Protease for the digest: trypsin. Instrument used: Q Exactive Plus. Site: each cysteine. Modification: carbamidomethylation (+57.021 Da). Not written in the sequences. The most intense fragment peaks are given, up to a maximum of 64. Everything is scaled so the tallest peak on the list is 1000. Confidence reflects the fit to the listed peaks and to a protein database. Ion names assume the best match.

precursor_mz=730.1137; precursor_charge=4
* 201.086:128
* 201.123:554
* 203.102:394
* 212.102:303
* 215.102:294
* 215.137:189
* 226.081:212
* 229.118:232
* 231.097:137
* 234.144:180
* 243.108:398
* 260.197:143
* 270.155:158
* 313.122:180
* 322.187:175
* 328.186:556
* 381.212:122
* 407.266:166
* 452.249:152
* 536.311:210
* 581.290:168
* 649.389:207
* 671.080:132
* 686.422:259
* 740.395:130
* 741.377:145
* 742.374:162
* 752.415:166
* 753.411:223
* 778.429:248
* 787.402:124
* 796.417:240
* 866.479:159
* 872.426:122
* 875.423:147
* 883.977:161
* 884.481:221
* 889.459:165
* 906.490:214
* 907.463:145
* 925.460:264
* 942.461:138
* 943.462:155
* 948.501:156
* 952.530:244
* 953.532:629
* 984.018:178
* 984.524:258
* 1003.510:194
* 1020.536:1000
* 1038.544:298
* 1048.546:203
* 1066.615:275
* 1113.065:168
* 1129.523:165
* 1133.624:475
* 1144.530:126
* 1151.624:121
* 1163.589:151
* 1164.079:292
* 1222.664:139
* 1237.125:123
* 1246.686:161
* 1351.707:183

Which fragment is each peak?
234.144 (y2) | 381.212 (y3) | 452.249 (y4) | 581.290 (y5) | 796.417 (y7) | 925.460 (y8) | 1038.544 (y9) | 1151.624 (y10) | 1222.664 (y11) | 1351.707 (y12) | 883.977 (y16²⁺) | 948.501 (y17²⁺) | 984.018 (y18²⁺) | 1048.546 (y19²⁺) | 1113.065 (y20²⁺) | 742.374 (y20³⁺) | 1163.589 (y21²⁺) | 1237.125 (y22²⁺) | 203.102 (b2) | 1020.536 (y9-H2O) | 1133.624 (y10-H2O) | 884.481 (y16²⁺+i) | 984.524 (y18²⁺+i)

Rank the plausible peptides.
TTNQFTEEAESSLKEAILESKEAFSK
Certainty: high
Probable second peptide in the scan: VDLLNQEIEFLK [z=2] - 215.102 (b2) | 260.197 (y2) | 328.186 (b3) | 407.266 (y3) | 649.389 (y5) | 778.429 (y6) | 906.490 (y7)